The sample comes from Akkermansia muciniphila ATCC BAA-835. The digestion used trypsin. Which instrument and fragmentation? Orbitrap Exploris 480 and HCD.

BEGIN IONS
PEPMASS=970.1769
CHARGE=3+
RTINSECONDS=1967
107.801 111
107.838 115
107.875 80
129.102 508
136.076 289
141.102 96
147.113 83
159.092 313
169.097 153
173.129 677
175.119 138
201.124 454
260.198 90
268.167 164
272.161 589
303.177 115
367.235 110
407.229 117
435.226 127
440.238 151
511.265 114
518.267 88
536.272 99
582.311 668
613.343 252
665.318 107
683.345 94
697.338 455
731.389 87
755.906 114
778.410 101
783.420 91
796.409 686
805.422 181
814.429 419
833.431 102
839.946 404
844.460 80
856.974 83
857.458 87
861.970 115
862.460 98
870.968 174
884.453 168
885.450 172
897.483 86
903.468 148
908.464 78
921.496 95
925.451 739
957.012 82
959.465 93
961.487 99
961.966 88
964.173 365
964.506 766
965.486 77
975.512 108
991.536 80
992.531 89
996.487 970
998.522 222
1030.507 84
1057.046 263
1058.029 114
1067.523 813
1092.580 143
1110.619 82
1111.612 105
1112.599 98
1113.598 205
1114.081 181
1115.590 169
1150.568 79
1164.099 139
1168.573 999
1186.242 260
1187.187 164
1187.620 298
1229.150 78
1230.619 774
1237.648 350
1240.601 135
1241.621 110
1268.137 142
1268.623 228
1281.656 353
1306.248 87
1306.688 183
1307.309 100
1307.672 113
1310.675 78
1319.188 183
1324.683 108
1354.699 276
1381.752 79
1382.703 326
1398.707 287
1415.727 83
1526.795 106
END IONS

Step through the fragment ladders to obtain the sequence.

Precursor neutral mass is 2907.509 Da (m/z 970.1769, charge state 3+).

y series, reading in from the C-terminus, initial value water plus a proton (19.018):
y1 175.119: +156.101 = R
y2 303.177: +128.058 = Q
y3 440.238: +137.061 = H
y5 582.311: +142.073 = perhaps A + A
y6 697.338: +115.027 = D
y8 925.451: +228.113 = possibly D + L/I, or E + V, or M + P (order not shown)
y9 996.487: +71.036 = A
y10 1067.523: +71.036 = A
y11 1168.573: +101.050 = T
y12 1281.656: +113.083 = L/I
y13 1382.703: +101.047 = T
Difference between MH+ and the last y ion: 1525.81 = an unresolved gap

b series (read from the N-terminus; start 1.007, a proton):
b2 201.124: +200.117 = possibly L/I + S, or T + V (order not shown)
b3 272.161: +71.037 = A
b4 435.226: +163.065 = Y
b5 536.272: +101.046 = T
b6 683.345: +147.073 = F
b 1115.590: +432.245 = an unresolved gap
b 1230.619: +115.029 = D
b 1398.707: +168.088 = possibly A + P (order not shown)
b 1526.795: +128.088 = K

What the steps support is (200.117 Da)AYTF(432.245 Da)D(168.088 Da)KTLTAA(228.113 Da)D(142.073 Da)HQR; they leave the rest open. Mass does not tell L from I, so L stands for either.

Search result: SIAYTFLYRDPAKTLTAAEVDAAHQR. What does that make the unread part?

- SI: calculated 200.116, observed 200.117
- LYR: calculated 432.249, observed 432.245
- PA: calculated 168.090, observed 168.088
- EV: calculated 228.111, observed 228.113
- AA: calculated 142.074, observed 142.073
The peptide's calculated mass is 2907.488 Da.

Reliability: almost certain
Identified fragments:
136.08 imm Y
141.10 internal PA-CO
169.10 internal PA
173.13 a2
175.12 y1
201.12 b2
272.16 b3
303.18 y2
407.23 a4
435.23 b4
440.24 y3
518.27 b5-H2O
536.27 b5
582.31 y5
683.35 b6
697.34 y6
755.91 y14++
778.41 b7-H2O
805.42 b14-H2O++
814.43 b14++
839.95 y16++
861.97 b15-H2O++
862.46 b15-NH3++
870.97 b15++
903.47 y24+++
921.50 b16++
925.45 y8
957.01 b17++
964.17 p-H2O+++
964.51 p-H2O+++ M+1
975.51 y18++
992.53 b18++
996.49 y9
1057.05 b19++
1067.52 y10
1115.59 b9
1150.57 y11-H2O
1164.10 b21++
1168.57 y11
1230.62 b10
1237.65 y22++
1281.66 y12
1310.68 y23-NH3++
1319.19 y23++
1354.70 y24++
1382.70 y13
1398.71 b12
1526.80 b13